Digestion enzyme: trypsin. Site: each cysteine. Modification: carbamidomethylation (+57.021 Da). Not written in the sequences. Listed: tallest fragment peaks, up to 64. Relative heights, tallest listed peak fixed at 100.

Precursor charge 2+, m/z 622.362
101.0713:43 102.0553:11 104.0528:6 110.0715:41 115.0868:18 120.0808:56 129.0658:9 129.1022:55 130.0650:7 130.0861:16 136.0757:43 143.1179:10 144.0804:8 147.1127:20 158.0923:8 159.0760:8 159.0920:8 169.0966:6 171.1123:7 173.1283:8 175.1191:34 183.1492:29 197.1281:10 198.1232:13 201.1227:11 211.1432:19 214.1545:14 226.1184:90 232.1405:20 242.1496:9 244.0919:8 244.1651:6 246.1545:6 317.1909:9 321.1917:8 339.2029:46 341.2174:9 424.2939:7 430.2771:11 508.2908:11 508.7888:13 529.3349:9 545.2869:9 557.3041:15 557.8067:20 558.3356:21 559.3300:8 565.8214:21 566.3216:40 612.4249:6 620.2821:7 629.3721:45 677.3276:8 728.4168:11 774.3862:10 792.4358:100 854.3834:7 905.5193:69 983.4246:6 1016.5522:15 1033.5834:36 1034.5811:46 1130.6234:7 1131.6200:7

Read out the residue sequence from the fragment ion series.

The precursor ion (m/z 622.362, charge 2+) has a neutral mass of 1242.709 Da.

The y ions, taken from the C-terminus, build up from water plus a proton (19.018):
y1 175.1191: +156.1013 = R
y2 246.1545: +71.0354 = A
y3 317.1909: +71.0364 = A
y4 430.2771: +113.0862 = L/I
y5 558.3356: +128.0585 = Q
y6 629.3721: +71.0365 = A
y7 792.4358: +163.0637 = Y
y8 905.5193: +113.0835 = L/I
y9 1033.5834: +128.0641 = Q
y10 1130.6234: +97.0400 = P
What remains between the final y ion and the whole peptide (MH+)? 113.09 = L/I

b ions read from the N-terminal end; the starting point is a proton (1.007):
b2 211.1432: +210.1359 = a gap that may be L/I + P (this step gives no order)
b3 339.2029: +128.0597 = Q

The spectrum matches LPQIYAQLAAR, whose calculated mass is 1242.708 Da. Note that the steps do not separate L from I.

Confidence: almost certain, 99%
Interpreted peaks: 175.12 is y1, 246.15 is y2, 317.19 is y3, 430.28 is y4, 558.34 is y5, 629.37 is y6, 792.44 is y7, 905.52 is y8, 1033.58 is y9, 1130.62 is y10, 565.82 is y10(2+), 211.14 is b2, 339.20 is b3, 158.09 is y1-NH3, 1016.55 is y9-NH3, 557.30 is y10-NH3(2+), 321.19 is b3-H2O, 183.15 is a2, 198.12 is int(PQ-CO), 214.15 is int(QI-CO), 226.12 is int(PQ), 242.15 is int(QI), 101.07 is immonium Q, 136.08 is immonium Y, 557.81 is y10-NH3(2+) 13C, 1034.58 is y9 13C, 1131.62 is y10 13C